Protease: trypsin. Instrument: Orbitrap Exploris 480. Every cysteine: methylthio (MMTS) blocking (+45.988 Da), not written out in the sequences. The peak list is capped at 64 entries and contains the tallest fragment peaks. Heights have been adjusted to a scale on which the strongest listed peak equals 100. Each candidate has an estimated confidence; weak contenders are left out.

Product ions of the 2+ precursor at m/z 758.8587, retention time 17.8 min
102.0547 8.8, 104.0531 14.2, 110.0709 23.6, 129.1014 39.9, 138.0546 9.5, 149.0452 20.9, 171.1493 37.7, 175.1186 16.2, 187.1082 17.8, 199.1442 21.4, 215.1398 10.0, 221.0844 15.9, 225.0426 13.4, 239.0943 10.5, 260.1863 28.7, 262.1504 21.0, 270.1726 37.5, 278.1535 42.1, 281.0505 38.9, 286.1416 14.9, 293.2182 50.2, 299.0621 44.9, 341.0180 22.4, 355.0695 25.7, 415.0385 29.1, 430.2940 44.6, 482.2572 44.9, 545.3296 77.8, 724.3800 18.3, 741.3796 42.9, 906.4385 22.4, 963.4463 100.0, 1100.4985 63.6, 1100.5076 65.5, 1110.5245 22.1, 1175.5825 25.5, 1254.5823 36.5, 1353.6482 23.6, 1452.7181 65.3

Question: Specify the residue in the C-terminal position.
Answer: Lysine [K].

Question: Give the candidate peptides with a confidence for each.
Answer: VVAM[Oxidation]HGLAEADEMK (almost certain)

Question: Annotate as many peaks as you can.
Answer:
102.0547: immonium E
104.0531: immonium M
110.0709: immonium H
129.1014: y1-H2O
171.1493: a2
199.1442: b2
278.1535: y2
724.3800: b7
963.4463: y9
1100.5076: y10
1110.5245: b11
1254.5823: y12-CH4SO
1353.6482: y13-CH4SO

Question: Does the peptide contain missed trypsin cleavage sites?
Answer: Missed cleavages: none.

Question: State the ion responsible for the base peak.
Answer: What appears at m/z 963.4463 is y9, namely the last 9 residues (GLAEADEMK), charge 1+.